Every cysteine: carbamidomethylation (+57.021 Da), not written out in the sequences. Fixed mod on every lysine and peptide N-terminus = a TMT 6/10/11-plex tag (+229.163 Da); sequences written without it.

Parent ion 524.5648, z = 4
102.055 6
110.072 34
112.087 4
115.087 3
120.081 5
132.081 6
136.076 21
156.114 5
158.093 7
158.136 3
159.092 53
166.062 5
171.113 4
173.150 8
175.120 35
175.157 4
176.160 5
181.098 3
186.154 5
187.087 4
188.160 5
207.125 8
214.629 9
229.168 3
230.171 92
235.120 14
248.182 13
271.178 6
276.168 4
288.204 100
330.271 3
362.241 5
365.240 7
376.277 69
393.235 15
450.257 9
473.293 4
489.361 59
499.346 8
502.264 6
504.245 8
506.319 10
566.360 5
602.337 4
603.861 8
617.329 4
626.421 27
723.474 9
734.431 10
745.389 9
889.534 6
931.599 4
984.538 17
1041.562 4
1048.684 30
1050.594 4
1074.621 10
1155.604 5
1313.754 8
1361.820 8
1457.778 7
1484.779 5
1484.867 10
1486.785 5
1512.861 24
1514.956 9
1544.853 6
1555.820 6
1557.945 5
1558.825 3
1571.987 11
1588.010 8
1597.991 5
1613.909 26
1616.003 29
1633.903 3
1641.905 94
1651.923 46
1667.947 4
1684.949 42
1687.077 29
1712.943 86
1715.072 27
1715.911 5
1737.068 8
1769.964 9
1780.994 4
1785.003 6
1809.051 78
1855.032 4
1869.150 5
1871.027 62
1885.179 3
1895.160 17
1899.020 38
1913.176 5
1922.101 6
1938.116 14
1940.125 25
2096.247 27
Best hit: YLLDKDEKDLR (fairly high)
Modifications: only the fixed ones; Matched intensity: 20%; Bond coverage: 6 of 10; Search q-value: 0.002; Protein: Nuclear receptor coactivator 1 (NCOA1, Q15788); Precursor neutral mass: 2094.230 Da; Order not shown by the fragments: L3-D4, K5-D6, E7-D9
Annotation: y1 = 175.120, y2 = 288.204, y5 = 889.534, y7 = 1361.820, b1 = 393.235, b2 = 506.319, b4 = 734.431, b6(2+) = 603.861, y1-17 = 158.093, y2-17 = 271.178, a1 = 365.240, Imm-E = 102.055, Imm-R-17 = 112.087, Imm-Y = 136.076, intact tag = 230.171

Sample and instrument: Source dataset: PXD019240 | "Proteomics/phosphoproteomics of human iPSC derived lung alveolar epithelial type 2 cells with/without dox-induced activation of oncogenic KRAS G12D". The biological source of the sample is Homo sapiens. Sample details: strain: iPSC line with NKX2-1 GFP and SFTPC tdTomato reporters; material: iPSC-derived alveolar epithelial type 2 cells; genotype: doxycycline-inducible KRAS G12D in AAVS1; extract: whole proteome; tmt mix: doxycycline vs vehicle. The protein sample was treated with trypsin for digestion. Instrument | Q Exactive HF-X. Peaks come from MaxQuant's processed lists, in which most multiply charged fragments are given as 1+.